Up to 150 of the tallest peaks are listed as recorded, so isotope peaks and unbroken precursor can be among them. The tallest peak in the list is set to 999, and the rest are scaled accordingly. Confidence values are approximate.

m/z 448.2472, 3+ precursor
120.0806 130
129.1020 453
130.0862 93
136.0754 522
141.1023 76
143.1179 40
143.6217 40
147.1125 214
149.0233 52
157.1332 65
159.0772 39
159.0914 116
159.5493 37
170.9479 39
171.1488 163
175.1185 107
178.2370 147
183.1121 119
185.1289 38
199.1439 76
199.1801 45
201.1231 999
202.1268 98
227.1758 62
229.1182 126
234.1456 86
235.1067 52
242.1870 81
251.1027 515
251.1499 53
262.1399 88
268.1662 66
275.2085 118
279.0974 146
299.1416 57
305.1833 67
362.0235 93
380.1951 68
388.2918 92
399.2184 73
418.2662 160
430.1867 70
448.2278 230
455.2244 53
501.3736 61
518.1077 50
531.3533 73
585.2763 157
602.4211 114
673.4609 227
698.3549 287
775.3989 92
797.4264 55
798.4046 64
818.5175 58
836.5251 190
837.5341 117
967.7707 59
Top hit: DLDYYATLLKK (prob. 99%)
PTMs: none
Monoisotopic mass: 1341.7180 Da
Share of listed intensity explained: 45%
Protein: AP-1 complex subunit beta-1 (Ap1b1, O35643)
Protein's organism: Mus musculus
Precursor neutral mass: 1341.720 Da
Residues the ladder does not order: D1-L2, D3-Y4
Annotation:
129.1020: y1-H2O
130.0862: y1-NH3
136.0754: Imm-Y
147.1125: y1
201.1231: a2
202.1268: a2 isotope
229.1182: b2
275.2085: y2
388.2918: y3
501.3736: y4
602.4211: y5
673.4609: y6
818.5175: y7-H2O
836.5251: y7
837.5341: y7 isotope

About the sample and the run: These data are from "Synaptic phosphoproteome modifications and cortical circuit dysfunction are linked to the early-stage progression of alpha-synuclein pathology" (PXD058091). Organism(s): Mus musculus. Sample conditions: strain: C57; material: sensorimotor cortex homogenate; treatment: alpha-synuclein preformed fibrils; time: 3 months post-injection; extract: phosphopeptide enrichment (PolyMAC). The digesting enzyme was trypsin. Recorded with HCD fragmentation (instrument: Orbitrap Fusion Lumos).